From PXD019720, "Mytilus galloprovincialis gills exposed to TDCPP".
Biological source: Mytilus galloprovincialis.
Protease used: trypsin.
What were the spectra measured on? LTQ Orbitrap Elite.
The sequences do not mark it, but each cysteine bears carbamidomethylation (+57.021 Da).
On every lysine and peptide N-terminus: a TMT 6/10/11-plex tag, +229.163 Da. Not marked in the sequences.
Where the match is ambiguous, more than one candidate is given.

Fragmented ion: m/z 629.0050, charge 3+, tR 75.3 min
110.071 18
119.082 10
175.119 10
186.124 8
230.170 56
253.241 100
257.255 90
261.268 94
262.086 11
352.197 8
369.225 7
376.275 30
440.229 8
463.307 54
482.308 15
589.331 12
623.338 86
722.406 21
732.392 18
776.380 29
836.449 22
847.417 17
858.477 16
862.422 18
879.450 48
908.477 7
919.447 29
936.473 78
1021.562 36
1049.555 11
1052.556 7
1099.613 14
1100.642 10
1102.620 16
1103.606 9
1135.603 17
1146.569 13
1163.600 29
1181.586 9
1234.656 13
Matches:
- RGYTGDGINVCSK [0.99]
Formula: C74[13C]8H135N21[15N]2O25S
Error: +0.1 ppm
Explained intensity: 52%
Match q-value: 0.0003
Observed mass: 1883.993 Da
Fragment annotation:
110.071 18 ?
119.082 10 ?
175.119 10 ?
186.124 8 ?
230.170 56 tag ion
253.241 100 ?
257.255 90 ?
261.268 94 ?
262.086 11 ?
352.197 8 ?
369.225 7 ?
376.275 30 y1
440.229 8 b6^2
463.307 54 y2
482.308 15 ?
589.331 12 b3-NH3
623.338 86 y3
722.406 21 y4
732.392 18 ?
776.380 29 ?
836.449 22 y5
847.417 17 ?
858.477 16 ?
862.422 18 b6-NH3
879.450 48 b6
908.477 7 a7
919.447 29 b7-NH3
936.473 78 b7
1021.562 36 a8
1049.555 11 b8
1052.556 7 ?
1099.613 14 ?
1100.642 10 ?
1102.620 16 ?
1103.606 9 ?
1135.603 17 a9
1146.569 13 b9-NH3
1163.600 29 b9
1181.586 9 ?
1234.656 13 ?